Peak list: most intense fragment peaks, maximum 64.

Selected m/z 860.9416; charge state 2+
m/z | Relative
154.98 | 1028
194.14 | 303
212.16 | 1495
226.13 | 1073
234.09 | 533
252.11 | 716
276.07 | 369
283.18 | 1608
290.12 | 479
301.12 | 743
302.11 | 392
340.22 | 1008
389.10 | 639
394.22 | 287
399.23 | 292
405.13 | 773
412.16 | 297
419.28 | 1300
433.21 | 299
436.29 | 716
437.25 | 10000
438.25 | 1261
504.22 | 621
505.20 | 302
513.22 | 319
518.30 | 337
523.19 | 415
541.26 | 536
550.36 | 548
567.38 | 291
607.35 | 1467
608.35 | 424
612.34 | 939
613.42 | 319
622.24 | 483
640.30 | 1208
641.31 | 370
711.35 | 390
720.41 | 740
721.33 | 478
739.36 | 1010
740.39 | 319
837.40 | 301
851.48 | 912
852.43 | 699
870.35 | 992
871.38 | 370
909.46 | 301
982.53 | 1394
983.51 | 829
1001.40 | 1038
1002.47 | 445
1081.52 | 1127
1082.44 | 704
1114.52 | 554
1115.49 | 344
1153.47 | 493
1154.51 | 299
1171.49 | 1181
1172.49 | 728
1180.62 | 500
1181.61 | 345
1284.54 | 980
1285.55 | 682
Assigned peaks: 154.98 is y1 | 212.16 is y2 | 283.18 is y3 | 340.22 is y4 | 437.25 is y5 | 550.36 is y6 | 607.35 is y7 | 720.41 is y8 | 851.48 is y9 | 982.53 is y10 | 1081.52 is y11 | 1180.62 is y12 | 252.11 is b2 | 412.16 is b3 | 640.30 is b5 | 739.36 is b6 | 870.35 is b7 | 1001.40 is b8 | 1114.52 is b9 | 1171.49 is b10 | 1284.54 is b11 | 194.14 is y2-H2O | 419.28 is y5-H2O | 234.09 is b2-H2O | 394.22 is b3-H2O | 523.19 is b4-H2O | 622.24 is b5-H2O | 1153.47 is b10-H2O | 513.22 is a4 | 612.34 is a5 | 711.35 is a6 | 438.25 is y5 13C | 608.35 is y7 13C | 641.31 is b5 13C | 740.39 is b6 13C | 871.38 is b7 13C | 983.51 is y10 13C | 1002.47 is b8 13C | 1082.44 is y11 13C | 1115.49 is b9 13C | 1172.49 is b10 13C | 1181.61 is y12 13C | 1285.55 is b11 13C
Suggested sequence: K(+8.01)DC(+57.02)EVVMMIGLPGAGK(+8.01) [firm, 99%]
Modifications: a heavy SILAC label on K1, carbamidomethylation on C3 and a heavy SILAC label on K16 | Theoretical neutral mass: 1719.8693 Da | Precursor mass error: -0.4 ppm | Cleavages seen: 14 of 15 | Protein match: Heterogeneous nuclear ribonucleoprotein U (HNRNPU, Q00839) | Protein positions: 495-510 | Organism: Homo sapiens | Measured neutral mass: 1719.869 Da

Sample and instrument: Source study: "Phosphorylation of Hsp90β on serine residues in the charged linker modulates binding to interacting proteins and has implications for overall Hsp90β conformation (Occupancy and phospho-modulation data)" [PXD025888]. The biological material was derived from Homo sapiens. Tandem mass spectra were obtained on Orbitrap Fusion. The fragment scans are low resolution (about ±0.5 m/z).